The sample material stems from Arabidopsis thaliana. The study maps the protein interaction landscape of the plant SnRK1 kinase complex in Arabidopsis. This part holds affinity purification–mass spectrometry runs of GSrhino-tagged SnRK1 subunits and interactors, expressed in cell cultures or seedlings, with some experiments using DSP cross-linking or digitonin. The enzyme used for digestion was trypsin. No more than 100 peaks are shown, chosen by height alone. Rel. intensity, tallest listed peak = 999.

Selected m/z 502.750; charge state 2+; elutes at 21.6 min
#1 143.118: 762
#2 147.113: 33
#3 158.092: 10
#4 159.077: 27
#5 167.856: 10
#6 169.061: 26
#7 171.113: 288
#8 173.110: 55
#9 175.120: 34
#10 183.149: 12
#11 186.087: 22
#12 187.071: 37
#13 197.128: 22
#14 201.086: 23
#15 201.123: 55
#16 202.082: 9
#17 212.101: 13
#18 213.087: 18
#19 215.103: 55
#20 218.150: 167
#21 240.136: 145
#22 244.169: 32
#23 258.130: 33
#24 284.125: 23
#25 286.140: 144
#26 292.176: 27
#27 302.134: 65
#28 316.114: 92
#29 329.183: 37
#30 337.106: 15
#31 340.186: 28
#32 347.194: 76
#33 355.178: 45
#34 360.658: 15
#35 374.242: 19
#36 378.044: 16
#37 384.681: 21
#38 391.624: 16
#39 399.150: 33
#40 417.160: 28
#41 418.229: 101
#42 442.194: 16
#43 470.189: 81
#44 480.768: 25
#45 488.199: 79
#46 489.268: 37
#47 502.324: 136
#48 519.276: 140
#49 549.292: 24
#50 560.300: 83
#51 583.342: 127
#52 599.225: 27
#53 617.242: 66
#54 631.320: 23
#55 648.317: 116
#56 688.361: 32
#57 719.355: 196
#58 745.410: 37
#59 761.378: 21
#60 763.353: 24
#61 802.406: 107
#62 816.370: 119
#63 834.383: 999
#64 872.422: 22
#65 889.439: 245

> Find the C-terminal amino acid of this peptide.
Alanine, A.

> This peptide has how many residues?
Peptide length = 10 residues.

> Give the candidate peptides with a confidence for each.
1. AVDAETAEKA	very high

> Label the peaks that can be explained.
834.38  y8
143.12  a2
171.11  b2
719.36  y7
218.15  y2
286.14  b3
519.28  y5
816.37  y8-H2O
648.32  y6
418.23  y4
316.11  internal DAE
347.19  y3
302.13  internal AET
215.10  internal VD
201.12  y2-NH3
187.07  internal DA
329.18  y3-H2O
417.16  internal DAET
159.08  internal DA-CO
284.13  internal AET-H2O
201.09  internal AE

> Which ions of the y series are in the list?
y2, y3, y4, y5, y6, y7 and y8.